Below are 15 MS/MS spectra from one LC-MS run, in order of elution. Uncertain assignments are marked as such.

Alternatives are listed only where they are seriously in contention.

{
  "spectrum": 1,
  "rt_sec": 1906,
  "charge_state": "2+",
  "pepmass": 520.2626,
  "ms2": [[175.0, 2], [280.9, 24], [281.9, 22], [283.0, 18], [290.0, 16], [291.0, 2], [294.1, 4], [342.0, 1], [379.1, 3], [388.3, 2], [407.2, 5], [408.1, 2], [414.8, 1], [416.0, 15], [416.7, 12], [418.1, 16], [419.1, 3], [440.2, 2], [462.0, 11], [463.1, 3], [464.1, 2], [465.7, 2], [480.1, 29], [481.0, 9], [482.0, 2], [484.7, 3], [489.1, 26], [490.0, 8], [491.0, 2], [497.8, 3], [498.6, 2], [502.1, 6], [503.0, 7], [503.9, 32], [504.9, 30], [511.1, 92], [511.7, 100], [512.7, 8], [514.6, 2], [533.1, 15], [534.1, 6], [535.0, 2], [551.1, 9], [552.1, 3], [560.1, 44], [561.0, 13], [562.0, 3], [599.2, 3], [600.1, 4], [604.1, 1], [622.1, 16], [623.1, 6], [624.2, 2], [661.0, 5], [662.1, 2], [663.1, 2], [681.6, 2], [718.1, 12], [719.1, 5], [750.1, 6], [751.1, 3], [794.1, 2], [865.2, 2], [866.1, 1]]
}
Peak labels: 290.0 -> y_2 | 418.1 -> y_3 | 489.1 -> y_4 | 560.1 -> y_5 | 280.9 -> y_5^2+ | 718.1 -> y_7 | 416.0 -> y_8^2+ | 379.1 -> b_4 | 480.1 -> b_5 | 551.1 -> b_6 | 622.1 -> b_7 | 750.1 -> b_8 | 462.0 -> b_5-H2O | 533.1 -> b_6-H2O | 294.1 -> a_3 | 511.1 -> p-H2O^2+ | 419.1 -> y_3 isotope | 481.0 -> b_5 isotope | 490.0 -> y_4 isotope | 552.1 -> b_6 isotope | 561.0 -> y_5 isotope | 623.1 -> b_7 isotope | 719.1 -> y_7 isotope | 751.1 -> b_8 isotope
Possible peptides: {"(-17.03)-QPLGTAAQDR": 0.99}

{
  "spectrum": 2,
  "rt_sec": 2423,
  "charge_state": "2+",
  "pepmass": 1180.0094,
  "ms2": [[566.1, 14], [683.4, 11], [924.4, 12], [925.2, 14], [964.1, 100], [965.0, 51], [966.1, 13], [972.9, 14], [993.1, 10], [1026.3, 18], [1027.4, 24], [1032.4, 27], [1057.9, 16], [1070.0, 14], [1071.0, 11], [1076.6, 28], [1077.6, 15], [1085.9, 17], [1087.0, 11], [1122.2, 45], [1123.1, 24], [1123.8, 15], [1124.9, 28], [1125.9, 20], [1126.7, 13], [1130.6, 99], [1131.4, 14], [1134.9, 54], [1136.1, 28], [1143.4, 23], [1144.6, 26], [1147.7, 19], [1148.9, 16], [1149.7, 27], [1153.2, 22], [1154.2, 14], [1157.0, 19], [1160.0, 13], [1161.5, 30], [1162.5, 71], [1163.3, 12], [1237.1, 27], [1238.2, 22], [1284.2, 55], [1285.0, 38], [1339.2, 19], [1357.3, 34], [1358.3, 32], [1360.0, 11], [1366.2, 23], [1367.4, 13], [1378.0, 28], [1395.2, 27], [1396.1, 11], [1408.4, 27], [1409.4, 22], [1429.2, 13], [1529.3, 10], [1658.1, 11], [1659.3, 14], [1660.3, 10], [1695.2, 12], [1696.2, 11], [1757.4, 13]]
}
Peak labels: 964.1 -> y_9 | 1366.2 -> y_13 | 683.4 -> y_13^2+ | 1529.3 -> y_14 | 1757.4 -> y_16 | 1057.9 -> y_20^2+ | 993.1 -> b_9 | 1395.2 -> b_13 | 1122.2 -> y_11 or b_10 | 1237.1 -> b_11 or y_12 | 965.0 -> y_9 isotope | 1367.4 -> y_13 isotope | 1396.1 -> b_13 isotope
Possible peptides: {"MLNDGAVEYEDGTPATESQM(+15.99)GK": 0.90}

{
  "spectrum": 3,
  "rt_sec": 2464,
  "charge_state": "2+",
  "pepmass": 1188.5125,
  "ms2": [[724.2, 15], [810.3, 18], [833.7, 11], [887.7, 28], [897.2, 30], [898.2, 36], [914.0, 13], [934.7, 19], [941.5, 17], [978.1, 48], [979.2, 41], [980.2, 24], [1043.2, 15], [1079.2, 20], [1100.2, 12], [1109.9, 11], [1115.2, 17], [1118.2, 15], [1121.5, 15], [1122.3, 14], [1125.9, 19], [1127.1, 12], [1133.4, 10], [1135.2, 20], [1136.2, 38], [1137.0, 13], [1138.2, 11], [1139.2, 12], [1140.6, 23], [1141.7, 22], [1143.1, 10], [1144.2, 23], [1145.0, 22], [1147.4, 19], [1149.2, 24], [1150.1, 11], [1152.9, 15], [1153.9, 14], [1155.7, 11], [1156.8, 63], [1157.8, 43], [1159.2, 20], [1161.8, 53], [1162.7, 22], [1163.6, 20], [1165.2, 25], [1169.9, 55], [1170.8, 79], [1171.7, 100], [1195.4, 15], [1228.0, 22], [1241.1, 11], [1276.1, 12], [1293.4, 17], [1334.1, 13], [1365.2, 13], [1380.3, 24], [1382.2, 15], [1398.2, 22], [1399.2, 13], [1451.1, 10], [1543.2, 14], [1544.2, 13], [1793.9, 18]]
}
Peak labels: 810.3 -> y_7 | 978.1 -> y_9 | 1079.2 -> y_10 | 1136.2 -> y_11 | 1543.2 -> y_14 | 1398.2 -> b_13 | 1380.3 -> y_13 or b_13-H2O | 1137.0 -> y_11 isotope | 1399.2 -> b_13 isotope | 1544.2 -> y_14 isotope
Possible peptides: {"M(+15.99)LSDGAIEYEDGTPATESQM(+15.99)AK": 0.90}

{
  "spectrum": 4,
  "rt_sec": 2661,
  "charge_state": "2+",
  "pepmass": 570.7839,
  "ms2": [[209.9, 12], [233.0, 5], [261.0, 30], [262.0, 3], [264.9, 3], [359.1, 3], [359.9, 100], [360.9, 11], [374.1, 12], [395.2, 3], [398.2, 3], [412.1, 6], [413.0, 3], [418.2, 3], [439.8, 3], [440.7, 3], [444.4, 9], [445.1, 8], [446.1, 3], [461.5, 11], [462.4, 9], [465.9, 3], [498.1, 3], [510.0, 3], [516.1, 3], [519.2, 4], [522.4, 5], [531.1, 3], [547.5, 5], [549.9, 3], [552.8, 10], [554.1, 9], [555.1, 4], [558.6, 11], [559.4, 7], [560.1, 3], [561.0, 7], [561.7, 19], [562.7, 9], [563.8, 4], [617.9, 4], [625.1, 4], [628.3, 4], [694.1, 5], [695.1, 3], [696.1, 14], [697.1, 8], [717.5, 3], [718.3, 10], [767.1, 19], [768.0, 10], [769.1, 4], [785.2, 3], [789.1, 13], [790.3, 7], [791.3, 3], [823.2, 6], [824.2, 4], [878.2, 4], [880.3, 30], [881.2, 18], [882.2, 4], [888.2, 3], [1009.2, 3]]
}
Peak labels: 625.1 -> y_5 | 696.1 -> y_6 | 767.1 -> y_7 | 880.3 -> y_8 | 261.0 -> b_2 | 374.1 -> b_3 | 445.1 -> b_4 | 516.1 -> b_5 | 718.3 -> b_7 | 498.1 -> b_5-H2O | 233.0 -> a_2 | 561.7 -> p-H2O^2+ | 446.1 -> b_4 isotope | 697.1 -> y_6 isotope | 768.0 -> y_7 isotope | 881.2 -> y_8 isotope
Possible peptides: {"MEIAADSLYK": 0.90}

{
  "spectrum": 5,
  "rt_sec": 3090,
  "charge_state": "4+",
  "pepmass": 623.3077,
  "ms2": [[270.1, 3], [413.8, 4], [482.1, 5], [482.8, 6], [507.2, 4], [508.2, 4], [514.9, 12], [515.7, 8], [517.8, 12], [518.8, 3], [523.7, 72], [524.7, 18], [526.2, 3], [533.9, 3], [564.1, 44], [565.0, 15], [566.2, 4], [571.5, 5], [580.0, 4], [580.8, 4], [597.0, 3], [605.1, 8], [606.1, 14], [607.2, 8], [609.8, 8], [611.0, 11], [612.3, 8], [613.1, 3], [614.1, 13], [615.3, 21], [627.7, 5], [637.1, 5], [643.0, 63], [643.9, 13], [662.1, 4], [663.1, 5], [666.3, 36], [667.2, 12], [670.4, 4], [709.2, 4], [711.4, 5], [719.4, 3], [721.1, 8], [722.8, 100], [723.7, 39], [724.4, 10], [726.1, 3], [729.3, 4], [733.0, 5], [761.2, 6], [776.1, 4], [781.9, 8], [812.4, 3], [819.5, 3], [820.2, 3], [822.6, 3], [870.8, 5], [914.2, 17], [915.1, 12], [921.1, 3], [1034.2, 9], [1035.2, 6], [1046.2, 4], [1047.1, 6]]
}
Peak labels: 507.2 -> y_4 | 564.1 -> y_5 | 1046.2 -> y_10 | 523.7 -> y_10^2+ | 721.1 -> b_6 | 921.1 -> b_8 | 1034.2 -> b_9 | 517.8 -> b_9^2+ | 666.3 -> b_12^2+ | 722.8 -> b_13^2+ | 914.2 -> b_17^2+ | 643.0 -> b_18^3+ | 781.9 -> b_22^3+ | 514.9 -> b_14^3+ or y_10-H2O^2+ | 565.0 -> y_5 isotope | 1035.2 -> b_9 isotope
Possible peptides: {"SVEMHHEALPEALPGDNVGFNVK": 0.98}

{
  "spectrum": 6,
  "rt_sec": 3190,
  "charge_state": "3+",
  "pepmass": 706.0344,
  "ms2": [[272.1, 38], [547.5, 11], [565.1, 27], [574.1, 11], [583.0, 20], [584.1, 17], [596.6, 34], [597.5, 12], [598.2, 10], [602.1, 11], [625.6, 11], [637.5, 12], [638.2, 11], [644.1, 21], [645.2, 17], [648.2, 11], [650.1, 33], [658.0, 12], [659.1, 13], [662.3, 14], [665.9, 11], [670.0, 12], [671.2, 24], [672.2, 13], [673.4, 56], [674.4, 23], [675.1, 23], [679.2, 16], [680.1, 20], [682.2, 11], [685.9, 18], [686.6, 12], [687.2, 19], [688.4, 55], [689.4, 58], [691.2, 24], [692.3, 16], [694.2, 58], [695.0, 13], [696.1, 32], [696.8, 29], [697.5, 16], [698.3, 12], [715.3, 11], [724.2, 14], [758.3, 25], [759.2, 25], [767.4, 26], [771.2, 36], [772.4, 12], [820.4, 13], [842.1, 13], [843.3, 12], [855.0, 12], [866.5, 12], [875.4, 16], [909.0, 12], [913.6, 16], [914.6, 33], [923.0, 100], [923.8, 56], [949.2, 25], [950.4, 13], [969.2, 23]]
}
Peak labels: 272.1 -> y_2 | 771.2 -> y_7 | 574.1 -> b_10^2+ | 673.4 -> b_12^2+ | 724.2 -> b_13^2+ | 767.4 -> b_14^2+ | 923.0 -> b_17^2+
Possible peptides: {"ISGRPLYLDMQATSPVDPR": 0.50}

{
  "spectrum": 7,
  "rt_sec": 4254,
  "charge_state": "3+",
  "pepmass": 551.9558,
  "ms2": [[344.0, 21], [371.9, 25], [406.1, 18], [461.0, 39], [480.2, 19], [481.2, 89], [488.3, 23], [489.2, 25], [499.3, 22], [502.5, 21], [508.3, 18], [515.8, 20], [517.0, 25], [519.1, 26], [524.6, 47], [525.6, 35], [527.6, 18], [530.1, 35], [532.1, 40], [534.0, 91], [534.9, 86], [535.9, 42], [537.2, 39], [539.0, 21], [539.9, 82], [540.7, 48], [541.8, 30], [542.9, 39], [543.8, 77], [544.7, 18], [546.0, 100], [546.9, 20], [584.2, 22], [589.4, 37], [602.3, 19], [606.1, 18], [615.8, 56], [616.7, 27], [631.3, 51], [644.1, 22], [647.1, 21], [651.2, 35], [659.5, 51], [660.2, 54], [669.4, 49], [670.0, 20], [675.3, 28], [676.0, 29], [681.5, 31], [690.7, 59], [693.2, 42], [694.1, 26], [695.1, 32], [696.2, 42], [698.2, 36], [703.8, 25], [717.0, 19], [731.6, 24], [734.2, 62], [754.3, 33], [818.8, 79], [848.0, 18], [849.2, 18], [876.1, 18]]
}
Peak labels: 406.1 -> y_4 | 519.1 -> y_5 | 693.2 -> y_7 | 481.2 -> b_10^2+ | 754.3 -> b_16^2+ | 606.1 -> y_12^2+ or y_6 | 546.0 -> p-H2O^3+
Possible peptides: {"TPMGGFLGSLSSLSATK": 0.20, "LFVQVFEGTSGIDNK": 0.10, "TPM(+15.99)GGFLGALSSLSATK": 0.10}
Another sequence also explains some of the peaks.

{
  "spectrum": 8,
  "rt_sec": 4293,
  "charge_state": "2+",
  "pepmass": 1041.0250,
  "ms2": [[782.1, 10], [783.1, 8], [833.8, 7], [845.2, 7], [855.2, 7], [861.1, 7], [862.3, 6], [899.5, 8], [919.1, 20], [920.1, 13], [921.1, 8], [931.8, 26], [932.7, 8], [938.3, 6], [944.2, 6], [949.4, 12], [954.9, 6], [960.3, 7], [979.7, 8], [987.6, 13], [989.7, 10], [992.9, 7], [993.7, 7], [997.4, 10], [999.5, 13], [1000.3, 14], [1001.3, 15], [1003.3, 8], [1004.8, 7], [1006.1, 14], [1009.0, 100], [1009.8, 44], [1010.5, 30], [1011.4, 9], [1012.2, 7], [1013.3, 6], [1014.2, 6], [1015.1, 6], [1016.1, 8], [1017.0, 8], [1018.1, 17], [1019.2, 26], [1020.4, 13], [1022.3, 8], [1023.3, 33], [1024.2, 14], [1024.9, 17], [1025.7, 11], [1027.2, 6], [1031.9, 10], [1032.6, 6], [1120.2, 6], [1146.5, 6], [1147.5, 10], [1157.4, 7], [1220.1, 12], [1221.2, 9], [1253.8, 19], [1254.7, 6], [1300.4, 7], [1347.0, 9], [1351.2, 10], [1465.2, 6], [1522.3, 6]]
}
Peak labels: 782.1 -> y_7 | 919.1 -> y_8 | 1018.1 -> y_9 | 1220.1 -> y_11 | 1351.2 -> y_12 | 861.1 -> b_8 | 1000.3 -> y_9-H2O | 944.2 -> b_9-H2O | 1031.9 -> p-H2O^2+ | 920.1 -> y_8 isotope | 1221.2 -> y_11 isotope
Possible peptides: {"FGIVEALMTTVHSM(+15.99)TATQK": 0.90}

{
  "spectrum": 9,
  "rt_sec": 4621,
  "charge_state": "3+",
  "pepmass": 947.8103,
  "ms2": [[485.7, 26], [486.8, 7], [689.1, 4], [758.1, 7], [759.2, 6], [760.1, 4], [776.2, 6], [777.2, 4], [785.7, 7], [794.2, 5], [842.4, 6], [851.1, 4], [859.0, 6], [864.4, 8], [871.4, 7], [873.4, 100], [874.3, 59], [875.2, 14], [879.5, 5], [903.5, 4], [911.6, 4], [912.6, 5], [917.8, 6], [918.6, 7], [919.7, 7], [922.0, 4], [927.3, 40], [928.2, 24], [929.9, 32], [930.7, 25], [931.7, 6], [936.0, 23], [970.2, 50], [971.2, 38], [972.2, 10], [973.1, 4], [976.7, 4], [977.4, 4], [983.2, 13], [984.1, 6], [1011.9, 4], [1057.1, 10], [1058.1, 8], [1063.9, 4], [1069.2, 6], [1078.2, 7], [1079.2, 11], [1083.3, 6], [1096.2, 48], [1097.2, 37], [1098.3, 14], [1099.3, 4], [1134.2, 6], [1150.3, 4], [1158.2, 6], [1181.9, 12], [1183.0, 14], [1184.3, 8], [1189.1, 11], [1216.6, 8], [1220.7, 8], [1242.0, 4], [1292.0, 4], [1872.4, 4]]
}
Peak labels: 776.2 -> y_7 | 970.2 -> y_9 | 485.7 -> y_9^2+ | 1057.1 -> y_10 | 1158.2 -> y_11 | 929.9 -> y_17^2+ | 983.2 -> b_9 | 1096.2 -> b_10 | 785.7 -> b_14^2+ | 842.4 -> b_15^2+ | 936.0 -> b_17^2+ | 1184.3 -> b_22^2+ | 758.1 -> y_7-H2O | 864.4 -> y_16-H2O^2+ | 1079.2 -> b_10-NH3 | 927.3 -> b_17-H2O^2+ | 873.4 -> y_16^2+ or y_8 | 777.2 -> y_7 isotope | 971.2 -> y_9 isotope | 984.1 -> b_9 isotope | 1058.1 -> y_10 isotope | 1097.2 -> b_10 isotope
Possible peptides: {"IQTPTDDIVIPYDVLTSPPDDAAQTR": 0.90}

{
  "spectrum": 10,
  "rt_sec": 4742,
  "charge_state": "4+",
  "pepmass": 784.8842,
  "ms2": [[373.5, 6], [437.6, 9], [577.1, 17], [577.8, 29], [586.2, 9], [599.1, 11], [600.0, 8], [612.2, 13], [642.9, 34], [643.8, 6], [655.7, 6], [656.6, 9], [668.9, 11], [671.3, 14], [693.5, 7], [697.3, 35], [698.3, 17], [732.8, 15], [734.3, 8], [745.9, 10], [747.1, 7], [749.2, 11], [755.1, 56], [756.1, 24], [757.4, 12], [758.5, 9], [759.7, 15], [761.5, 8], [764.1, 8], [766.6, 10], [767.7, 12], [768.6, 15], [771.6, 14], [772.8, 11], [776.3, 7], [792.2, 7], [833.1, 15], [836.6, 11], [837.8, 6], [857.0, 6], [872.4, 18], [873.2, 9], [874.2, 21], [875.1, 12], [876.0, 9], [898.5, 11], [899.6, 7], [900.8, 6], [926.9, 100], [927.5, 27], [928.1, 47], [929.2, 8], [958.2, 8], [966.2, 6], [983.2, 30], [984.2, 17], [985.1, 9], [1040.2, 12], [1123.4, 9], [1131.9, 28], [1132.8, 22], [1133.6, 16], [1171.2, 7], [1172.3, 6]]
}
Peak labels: 668.9 -> y_11^2+ | 697.3 -> y_12^2+ | 732.8 -> y_13^2+ | 768.6 -> y_14^2+ | 833.1 -> y_15^2+ | 898.5 -> y_16^2+ | 926.9 -> y_17^2+ | 983.2 -> y_18^2+ | 1040.2 -> y_19^2+ | 642.9 -> b_11^2+ | 872.4 -> b_16^2+ | 755.1 -> y_21^3+ or y_6
Possible peptides: {"C(+57.02)PEVLFQPSLIGMEAAGIHETTYNSIMK": 0.70, "C(+57.02)PEVLFQPSIIGMEAAGIHETTYNSIMK": 0.30}
Leucine and isoleucine cannot be told apart here.

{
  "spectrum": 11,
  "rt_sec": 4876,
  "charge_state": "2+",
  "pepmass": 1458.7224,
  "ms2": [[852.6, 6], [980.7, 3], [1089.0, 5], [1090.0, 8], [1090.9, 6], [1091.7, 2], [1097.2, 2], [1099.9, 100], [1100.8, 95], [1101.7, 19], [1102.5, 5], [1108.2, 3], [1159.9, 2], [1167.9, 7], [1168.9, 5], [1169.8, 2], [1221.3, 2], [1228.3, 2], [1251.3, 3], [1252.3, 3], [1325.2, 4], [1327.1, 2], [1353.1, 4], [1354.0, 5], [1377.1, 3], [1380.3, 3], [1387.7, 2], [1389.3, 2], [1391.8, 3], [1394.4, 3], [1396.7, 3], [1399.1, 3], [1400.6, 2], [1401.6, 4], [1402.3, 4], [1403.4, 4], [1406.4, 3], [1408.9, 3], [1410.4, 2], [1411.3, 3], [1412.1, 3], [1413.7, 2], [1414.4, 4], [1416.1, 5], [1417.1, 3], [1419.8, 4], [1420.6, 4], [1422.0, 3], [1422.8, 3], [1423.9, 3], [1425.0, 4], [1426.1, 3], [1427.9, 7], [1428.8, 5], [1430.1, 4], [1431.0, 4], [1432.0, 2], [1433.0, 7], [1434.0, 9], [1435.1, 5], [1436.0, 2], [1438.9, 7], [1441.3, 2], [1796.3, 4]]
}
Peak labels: 852.6 -> y_7 | 1425.0 -> y_13 | 1426.1 -> y_13 isotope
Possible peptides: {"NPEEIPWGQAGAEIVVESTGVFTDKDK": 0.90}

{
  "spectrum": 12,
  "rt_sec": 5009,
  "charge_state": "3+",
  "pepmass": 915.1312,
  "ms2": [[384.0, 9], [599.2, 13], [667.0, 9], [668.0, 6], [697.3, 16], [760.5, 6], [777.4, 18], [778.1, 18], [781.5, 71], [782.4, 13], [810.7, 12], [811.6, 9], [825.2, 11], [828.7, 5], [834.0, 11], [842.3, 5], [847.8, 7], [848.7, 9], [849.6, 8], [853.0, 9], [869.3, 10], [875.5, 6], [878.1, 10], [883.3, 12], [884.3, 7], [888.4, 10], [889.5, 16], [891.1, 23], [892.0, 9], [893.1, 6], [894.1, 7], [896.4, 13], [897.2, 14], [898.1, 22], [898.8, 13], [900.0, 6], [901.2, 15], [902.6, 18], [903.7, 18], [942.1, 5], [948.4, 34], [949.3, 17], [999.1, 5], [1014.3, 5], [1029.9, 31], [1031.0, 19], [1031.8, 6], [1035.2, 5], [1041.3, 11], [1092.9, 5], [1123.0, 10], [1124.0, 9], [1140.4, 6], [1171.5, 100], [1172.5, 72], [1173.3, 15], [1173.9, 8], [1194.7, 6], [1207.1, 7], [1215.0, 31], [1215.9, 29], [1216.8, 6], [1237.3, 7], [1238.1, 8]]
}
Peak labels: 599.2 -> y_5 | 697.3 -> y_12^2+ | 777.4 -> y_13^2+ | 834.0 -> y_14^2+ | 891.1 -> y_15^2+ | 948.4 -> y_16^2+ | 1029.9 -> y_17^2+ | 1123.0 -> y_18^2+ | 1171.5 -> y_19^2+ | 781.5 -> y_19^3+ | 1215.0 -> y_20^2+ | 810.7 -> y_20^3+ | 902.6 -> b_15^2+
Possible peptides: {"EGQSPWYDNLC(+57.02)RPVTDLIPLIEK": 0.99}

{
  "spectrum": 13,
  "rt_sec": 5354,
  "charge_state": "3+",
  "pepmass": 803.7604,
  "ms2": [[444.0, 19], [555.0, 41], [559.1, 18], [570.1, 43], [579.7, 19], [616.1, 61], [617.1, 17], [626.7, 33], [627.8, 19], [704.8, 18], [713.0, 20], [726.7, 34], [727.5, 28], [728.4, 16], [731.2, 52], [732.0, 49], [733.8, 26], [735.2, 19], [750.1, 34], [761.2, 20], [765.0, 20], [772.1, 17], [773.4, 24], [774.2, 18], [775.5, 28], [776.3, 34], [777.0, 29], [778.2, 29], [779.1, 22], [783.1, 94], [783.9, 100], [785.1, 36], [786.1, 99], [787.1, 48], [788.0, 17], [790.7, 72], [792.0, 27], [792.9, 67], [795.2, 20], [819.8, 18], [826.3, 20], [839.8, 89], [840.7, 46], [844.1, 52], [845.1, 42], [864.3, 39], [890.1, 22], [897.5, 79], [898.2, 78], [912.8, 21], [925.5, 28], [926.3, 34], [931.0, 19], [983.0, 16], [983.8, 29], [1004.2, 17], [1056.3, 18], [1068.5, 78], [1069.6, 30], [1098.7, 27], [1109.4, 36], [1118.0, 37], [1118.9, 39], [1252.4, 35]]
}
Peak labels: 444.0 -> y_4 | 559.1 -> y_5 | 616.1 -> y_6 | 731.2 -> y_7 | 844.1 -> y_8 | 1056.3 -> y_10 | 1252.4 -> y_12 | 626.7 -> y_12^2+ | 726.7 -> b_12^2+ | 783.1 -> b_13^2+ | 839.8 -> b_14^2+ | 897.5 -> b_15^2+ | 926.3 -> b_16^2+ | 983.8 -> b_17^2+ | 1068.5 -> b_19^2+ | 1118.0 -> b_20^2+ | 713.0 -> y_7-H2O | 617.1 -> y_6 isotope
Possible peptides: {"RMPTFFETFPVVLIDGDGIVR": 0.99}

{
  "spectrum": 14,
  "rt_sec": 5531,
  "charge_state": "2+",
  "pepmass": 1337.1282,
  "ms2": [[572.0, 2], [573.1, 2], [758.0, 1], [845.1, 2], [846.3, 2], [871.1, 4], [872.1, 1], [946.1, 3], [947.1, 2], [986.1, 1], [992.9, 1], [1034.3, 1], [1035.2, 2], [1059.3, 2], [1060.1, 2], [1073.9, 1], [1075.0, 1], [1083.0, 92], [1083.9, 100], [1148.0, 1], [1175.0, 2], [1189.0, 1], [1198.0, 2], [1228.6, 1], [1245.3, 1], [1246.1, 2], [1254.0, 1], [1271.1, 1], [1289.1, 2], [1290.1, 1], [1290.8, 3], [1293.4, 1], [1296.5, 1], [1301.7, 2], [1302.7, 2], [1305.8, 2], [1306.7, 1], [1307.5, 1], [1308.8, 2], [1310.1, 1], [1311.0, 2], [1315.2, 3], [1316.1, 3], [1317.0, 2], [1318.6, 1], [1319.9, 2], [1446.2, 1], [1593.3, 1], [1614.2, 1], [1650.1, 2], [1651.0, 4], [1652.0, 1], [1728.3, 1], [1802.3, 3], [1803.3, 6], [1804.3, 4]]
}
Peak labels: 572.0 -> y_4 | 946.1 -> y_7 | 1083.0 -> y_19^2+ | 1198.0 -> y_21^2+ | 871.1 -> b_8 | 872.1 -> b_8 isotope | 947.1 -> y_7 isotope
Possible peptides: {"DYTEPPPAPLFEAGELTSWSFYR": 0.99}

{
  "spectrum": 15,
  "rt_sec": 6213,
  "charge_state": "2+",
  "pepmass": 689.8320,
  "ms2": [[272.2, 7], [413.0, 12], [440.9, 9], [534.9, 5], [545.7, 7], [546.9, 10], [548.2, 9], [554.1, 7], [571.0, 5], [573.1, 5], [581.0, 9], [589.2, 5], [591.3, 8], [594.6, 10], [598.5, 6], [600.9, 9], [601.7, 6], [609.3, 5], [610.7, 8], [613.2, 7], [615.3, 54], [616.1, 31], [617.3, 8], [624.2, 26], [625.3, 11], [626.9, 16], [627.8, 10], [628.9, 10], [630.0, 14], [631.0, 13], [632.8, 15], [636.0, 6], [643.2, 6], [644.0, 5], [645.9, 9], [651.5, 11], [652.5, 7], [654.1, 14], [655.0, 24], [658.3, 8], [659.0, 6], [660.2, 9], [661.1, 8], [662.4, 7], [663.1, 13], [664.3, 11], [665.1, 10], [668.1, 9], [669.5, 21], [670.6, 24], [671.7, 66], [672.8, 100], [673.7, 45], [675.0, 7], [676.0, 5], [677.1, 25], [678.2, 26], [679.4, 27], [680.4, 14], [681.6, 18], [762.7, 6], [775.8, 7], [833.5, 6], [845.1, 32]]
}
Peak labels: 678.2 -> y_6 | 554.1 -> b_5 | 272.2 -> y_3-H2O
Possible peptides: {"(-17.03)-QELAEM(+15.99)IFQSAL": 0.60}

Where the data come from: Untargeted LC-MS runs of samples labelled Opuntia (prickly pear cactus), in two groups coded E and EndoR that were acquired on different occasions. The peptides come from proteins digested with trypsin. The spectra were recorded with CID fragmentation. The fragment scans are low resolution (about ±0.5 m/z).